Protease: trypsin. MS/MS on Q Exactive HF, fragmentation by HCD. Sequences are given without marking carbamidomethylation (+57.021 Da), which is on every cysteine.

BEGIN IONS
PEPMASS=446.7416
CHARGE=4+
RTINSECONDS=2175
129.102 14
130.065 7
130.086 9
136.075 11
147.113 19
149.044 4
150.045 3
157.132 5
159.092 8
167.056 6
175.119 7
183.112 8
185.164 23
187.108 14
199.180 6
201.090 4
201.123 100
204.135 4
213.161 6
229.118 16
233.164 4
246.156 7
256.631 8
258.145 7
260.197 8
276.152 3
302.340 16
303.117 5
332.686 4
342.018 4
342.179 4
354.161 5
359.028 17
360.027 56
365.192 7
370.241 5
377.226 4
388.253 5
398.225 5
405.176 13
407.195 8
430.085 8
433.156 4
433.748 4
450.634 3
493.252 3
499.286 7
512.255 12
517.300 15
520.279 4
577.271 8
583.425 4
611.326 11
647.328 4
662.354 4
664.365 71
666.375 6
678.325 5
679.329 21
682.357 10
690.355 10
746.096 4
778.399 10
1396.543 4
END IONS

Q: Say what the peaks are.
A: 175.119 is y1 +R; 246.156 is y2 +A; 512.255 is y4 +HE; 256.631 is y4++; 611.326 is y5 +V; 682.357 is y6 +A; 398.225 is y7++ +L; 433.748 is y8++ +A; 365.192 is b3 +LNH; 577.271 is b5 +PD; 690.355 is b6 +I

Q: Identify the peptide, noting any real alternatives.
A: LNHPDIVEALAVHEAR
Probability: 99%

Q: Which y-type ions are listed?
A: y1, y2, y4, y5, y6, y7 and y8.

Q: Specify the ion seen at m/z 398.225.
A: Peak m/z 398.225 -> y7++: the last 7 residues (LAVHEAR), charge 2+.